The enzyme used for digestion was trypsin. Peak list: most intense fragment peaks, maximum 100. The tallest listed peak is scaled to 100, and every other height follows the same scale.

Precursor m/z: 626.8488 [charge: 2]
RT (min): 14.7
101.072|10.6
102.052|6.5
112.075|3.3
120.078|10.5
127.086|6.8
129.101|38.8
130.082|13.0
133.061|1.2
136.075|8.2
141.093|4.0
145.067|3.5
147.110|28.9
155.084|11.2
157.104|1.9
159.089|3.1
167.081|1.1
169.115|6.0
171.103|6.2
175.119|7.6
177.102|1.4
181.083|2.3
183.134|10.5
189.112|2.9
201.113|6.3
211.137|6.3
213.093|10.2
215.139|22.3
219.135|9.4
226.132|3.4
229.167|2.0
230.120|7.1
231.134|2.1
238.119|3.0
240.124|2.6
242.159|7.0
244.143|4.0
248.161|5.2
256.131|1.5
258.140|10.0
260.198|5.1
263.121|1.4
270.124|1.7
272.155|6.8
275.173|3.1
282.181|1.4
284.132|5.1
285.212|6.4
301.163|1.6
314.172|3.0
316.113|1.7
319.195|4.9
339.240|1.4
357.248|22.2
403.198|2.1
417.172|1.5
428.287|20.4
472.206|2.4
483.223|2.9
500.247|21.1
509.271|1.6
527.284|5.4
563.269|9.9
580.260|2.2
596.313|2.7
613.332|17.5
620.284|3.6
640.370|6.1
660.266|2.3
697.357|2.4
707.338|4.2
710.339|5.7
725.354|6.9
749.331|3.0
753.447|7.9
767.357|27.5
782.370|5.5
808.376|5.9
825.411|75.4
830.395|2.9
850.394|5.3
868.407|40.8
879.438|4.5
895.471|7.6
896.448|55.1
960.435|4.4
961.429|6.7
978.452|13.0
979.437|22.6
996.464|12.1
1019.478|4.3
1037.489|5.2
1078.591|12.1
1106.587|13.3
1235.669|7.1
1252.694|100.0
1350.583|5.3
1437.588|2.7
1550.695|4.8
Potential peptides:
1) RVEDIPDAPLK [very high, 99%]
Precursor mass error: +0.6 ppm; Bonds covered: 6 of 10
Fragment annotation:
1252.69  precursor
825.41  b7
896.45  b8
147.11  y1
357.25  y3
500.25  b4
428.29  y4
613.33  b5
1106.59  b10
1078.59  y10-H2O
753.45  y7
640.37  y6
808.38  b7-NH3
260.20  y2
483.22  b4-NH3
282.18  APL internal
339.24  y3-H2O